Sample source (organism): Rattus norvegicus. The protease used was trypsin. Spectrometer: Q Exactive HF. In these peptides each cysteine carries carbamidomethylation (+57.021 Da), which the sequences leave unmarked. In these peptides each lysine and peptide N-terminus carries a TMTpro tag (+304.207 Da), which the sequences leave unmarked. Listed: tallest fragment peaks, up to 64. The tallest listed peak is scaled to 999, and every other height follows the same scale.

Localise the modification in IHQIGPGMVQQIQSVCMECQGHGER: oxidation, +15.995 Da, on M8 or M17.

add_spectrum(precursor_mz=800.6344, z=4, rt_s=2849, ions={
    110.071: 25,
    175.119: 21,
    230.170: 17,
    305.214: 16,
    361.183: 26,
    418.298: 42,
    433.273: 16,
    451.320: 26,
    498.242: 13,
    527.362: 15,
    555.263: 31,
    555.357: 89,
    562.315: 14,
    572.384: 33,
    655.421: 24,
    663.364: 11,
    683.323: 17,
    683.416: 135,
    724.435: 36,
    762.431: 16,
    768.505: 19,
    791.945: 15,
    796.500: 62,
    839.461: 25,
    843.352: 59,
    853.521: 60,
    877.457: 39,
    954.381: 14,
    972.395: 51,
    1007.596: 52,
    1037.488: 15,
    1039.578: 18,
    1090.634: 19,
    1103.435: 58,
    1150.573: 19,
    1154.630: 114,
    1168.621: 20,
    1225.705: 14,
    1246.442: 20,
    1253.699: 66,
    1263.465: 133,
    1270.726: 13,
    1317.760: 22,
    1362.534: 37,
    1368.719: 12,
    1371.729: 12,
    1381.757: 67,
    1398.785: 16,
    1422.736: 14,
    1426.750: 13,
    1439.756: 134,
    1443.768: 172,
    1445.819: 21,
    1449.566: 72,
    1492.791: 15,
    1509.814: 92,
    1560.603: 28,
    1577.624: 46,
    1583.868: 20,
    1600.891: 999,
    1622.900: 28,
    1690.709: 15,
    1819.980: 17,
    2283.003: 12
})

Assigned site M8: IHQIGPGM[+15.9949]VQQIQSVCMECQGHGER. With the modification on M8 there is a fit to b8 at 1154.630, y10 at 1263.465 and b11 at 1509.814; with it on M17 there is not.

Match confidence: 99%
Marked peaks: immonium H at 110.071; y1 at 175.119; cleaved tag at 305.214; y3 at 361.183; b1 at 418.298; y4 at 498.242; a2 at 527.362; y5 at 555.263; b2 at 555.357; a3 at 655.421; y6 at 683.323; b3 at 683.416; a4 at 768.505; b4 at 796.500; y7 at 843.352; b5 at 853.521; y8-18 at 954.381; y8 at 972.395; b7 at 1007.596; b8-64 at 1090.634; y9 at 1103.435; b8 at 1154.630; a9 at 1225.705; y10-17 at 1246.442; b9 at 1253.699; y10 at 1263.465; b10-64 at 1317.760; y11 at 1362.534; b10 at 1381.757; b11-64 at 1445.819; y12 at 1449.566; b11-17 at 1492.791; b11 at 1509.814; y13-17 at 1560.603; y13 at 1577.624; b12 at 1622.900; y14 at 1690.709; b14-18 at 1819.980; y20-64 at 2283.003